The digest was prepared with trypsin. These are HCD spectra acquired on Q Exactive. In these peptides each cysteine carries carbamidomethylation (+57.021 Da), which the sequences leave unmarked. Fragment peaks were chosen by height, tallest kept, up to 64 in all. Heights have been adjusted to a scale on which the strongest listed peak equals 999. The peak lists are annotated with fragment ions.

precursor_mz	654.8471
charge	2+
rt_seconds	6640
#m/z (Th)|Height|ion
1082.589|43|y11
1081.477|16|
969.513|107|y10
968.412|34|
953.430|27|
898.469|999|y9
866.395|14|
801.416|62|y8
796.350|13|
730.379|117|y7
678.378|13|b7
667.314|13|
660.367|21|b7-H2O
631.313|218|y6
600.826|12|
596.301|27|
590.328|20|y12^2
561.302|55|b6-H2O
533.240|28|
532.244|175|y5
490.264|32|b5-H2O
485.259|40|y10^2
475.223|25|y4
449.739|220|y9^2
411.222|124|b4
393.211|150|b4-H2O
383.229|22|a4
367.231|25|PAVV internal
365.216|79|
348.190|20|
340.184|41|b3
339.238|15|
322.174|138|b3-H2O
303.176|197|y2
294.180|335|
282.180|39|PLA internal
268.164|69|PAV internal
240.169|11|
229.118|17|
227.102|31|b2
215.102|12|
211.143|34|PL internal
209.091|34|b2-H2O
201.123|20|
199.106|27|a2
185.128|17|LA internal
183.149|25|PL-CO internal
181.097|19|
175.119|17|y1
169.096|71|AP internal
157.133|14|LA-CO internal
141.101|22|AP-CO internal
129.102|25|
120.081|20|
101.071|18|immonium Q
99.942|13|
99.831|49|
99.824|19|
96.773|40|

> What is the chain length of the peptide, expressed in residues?
13 amino acid residues.

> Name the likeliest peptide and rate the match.
- EPLAPAVVGGDQR (0.99)

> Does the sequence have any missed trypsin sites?
No missed sites.

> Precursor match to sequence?
Calculated m/z: 654.8490; error: -2.8 ppm.